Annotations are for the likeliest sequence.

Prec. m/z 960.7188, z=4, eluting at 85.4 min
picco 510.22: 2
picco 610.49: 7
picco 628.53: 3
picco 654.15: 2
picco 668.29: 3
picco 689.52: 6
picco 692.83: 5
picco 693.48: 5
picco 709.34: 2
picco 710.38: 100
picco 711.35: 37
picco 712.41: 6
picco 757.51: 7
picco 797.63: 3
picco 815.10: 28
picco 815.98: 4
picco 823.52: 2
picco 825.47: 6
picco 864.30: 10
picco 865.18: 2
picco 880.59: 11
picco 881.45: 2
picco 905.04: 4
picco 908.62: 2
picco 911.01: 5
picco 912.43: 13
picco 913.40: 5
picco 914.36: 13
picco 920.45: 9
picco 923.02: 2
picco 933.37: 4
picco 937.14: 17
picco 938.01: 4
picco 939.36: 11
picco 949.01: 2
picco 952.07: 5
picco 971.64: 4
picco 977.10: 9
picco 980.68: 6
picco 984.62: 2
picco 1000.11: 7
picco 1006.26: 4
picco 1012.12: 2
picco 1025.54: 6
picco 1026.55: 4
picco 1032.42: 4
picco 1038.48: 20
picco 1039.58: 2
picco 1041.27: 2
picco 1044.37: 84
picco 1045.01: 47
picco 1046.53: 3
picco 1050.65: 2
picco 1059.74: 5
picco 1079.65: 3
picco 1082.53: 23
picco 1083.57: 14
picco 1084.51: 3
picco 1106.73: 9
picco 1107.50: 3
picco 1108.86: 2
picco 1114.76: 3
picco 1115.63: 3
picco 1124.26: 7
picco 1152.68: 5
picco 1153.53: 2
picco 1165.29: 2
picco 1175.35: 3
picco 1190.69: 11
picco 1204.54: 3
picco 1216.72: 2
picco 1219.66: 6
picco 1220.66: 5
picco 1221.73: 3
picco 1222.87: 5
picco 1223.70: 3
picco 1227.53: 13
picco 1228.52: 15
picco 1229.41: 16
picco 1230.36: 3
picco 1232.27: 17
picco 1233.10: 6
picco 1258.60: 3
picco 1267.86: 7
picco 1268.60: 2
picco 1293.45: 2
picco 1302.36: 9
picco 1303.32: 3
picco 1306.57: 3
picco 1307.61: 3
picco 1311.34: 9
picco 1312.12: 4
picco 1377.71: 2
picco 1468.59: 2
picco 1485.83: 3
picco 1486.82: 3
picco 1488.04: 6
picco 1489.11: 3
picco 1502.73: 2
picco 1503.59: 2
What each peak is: 709.34 [b4], 710.38 [y6], 711.35 [y6 iso1], 815.10 [b9++], 825.47 [y7], 880.59 [b10++], 912.43 [y8 or y17++], 920.45 [b20+++], 937.14 [b11++], 939.36 [b21+++], 977.10 [b22+++], 1025.54 [y9], 1026.55 [y9 iso1], 1044.37 [b24+++], 1082.53 [y10], 1083.57 [y10 iso1], 1106.73 [y21++], 1228.52 [y23++], 1232.27 [b17++], 1302.36 [b19-H2O++], 1306.57 [y12], 1307.61 [y12 iso1], 1311.34 [b19++], 1377.71 [y13]
Match: [+304.2071]-STSENK[+304.2071]EEDMLSGTETDASHGLSDPNLNPR, 0.99
Mods: a TMTpro tag on the N-terminus and a TMTpro tag on K6
Precursor mass error: +1.3 ppm
From protein: Leucine rich repeat containing 47 (Lrrc47, F1LT49)
Organism: Rattus norvegicus
Measured neutral mass: 3838.846 Da
Residues whose order the peaks leave open: S1-E4, N5-E7, E8-D9, S12-D17, P25-R30

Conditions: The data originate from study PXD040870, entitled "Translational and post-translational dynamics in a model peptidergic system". Taxon: Rattus norvegicus. Digested with trypsin. Spectra were acquired by CID fragmentation; the instrument was Orbitrap Fusion Lumos. Expect fragment mass errors of up to 0.5 m/z.